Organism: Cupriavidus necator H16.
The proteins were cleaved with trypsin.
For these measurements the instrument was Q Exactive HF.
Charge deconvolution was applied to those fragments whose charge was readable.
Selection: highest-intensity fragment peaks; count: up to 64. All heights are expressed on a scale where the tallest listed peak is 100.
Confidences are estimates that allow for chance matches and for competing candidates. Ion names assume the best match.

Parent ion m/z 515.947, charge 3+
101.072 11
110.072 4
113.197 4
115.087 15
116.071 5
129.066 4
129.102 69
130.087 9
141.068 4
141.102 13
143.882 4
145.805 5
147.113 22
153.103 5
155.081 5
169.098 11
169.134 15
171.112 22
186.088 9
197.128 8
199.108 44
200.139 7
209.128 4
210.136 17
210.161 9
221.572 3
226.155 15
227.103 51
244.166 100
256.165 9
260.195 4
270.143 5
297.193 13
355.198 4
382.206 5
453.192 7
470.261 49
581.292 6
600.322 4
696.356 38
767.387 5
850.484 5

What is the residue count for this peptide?
It has 15 residues.

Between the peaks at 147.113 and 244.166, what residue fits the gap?
Taking the difference yields 97.053, in agreement with proline (P), residue mass 97.053.

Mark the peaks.
y2 at 244.166, y1-H2O at 129.102, internal PE at 227.103, y4 at 470.261, b2 at 199.108, y6 at 696.356, y1 at 147.113, a2 at 171.112, y2-H2O at 226.155, internal PV-CO at 169.134, internal PAK at 297.193, internal PA-CO at 141.102, internal PA at 169.098, imm Q at 101.072, y1-NH3 at 130.087, internal GQ at 186.088, internal PV at 197.128, internal AK at 200.139, y5-H2O at 581.292, b3 at 270.143, b9 at 850.484, y7 at 767.387, internal PVGQ at 382.206, y3-H2O at 355.198

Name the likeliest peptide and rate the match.
TPAKPVGQAPEPEPK
Conf.: 0.99

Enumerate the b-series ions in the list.
b2, b3 and b9.

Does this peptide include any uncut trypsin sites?
Count: 0.

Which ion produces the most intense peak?
m/z 244.166 corresponds to y2, i.e. the last 2 residues (PK), charge 1+.